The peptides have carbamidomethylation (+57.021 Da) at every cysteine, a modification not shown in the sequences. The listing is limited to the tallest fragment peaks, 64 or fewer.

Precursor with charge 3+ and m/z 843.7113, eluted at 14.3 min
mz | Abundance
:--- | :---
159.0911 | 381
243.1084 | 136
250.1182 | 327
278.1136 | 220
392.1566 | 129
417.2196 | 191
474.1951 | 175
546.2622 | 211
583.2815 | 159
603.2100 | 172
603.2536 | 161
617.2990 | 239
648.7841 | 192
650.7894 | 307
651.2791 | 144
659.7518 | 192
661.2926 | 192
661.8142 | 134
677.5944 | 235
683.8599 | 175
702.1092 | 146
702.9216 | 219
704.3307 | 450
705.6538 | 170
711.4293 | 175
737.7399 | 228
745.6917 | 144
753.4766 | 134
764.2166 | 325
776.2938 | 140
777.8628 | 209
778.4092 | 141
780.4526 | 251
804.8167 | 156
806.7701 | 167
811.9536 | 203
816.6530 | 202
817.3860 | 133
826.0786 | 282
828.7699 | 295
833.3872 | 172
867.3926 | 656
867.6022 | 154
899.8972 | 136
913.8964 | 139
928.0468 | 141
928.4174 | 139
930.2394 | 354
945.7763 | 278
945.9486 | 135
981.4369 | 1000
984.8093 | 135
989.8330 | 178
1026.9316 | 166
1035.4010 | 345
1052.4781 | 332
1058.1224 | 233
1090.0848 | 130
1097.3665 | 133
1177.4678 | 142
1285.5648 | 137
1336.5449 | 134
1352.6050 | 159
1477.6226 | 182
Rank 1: NYNK(+114.04)QASEQNWANYSAEQNR
Est. probability: 99%
Modifications: a diglycine remnant of ubiquitin on K4
Molecular formula: C105H153N35O39
Calculated mass: 2528.1065 Da
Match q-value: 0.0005
Species: Homo sapiens
Observed mass: 2528.112 Da
Annotated peaks: 159.0911 is Imm-W, 250.1182 is a2, 278.1136 is b2, 392.1566 is b3, 417.2196 is y3, 546.2622 is y4, 617.2990 is y5, 704.3307 is y6, 833.3872 is b6, 867.3926 is y7, 981.4369 is y8, 1052.4781 is y9, 1352.6050 is y11

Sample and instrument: Species sampled: Homo sapiens. Cleaved with trypsin. Instrument: Orbitrap Fusion Lumos; fragmentation: HCD.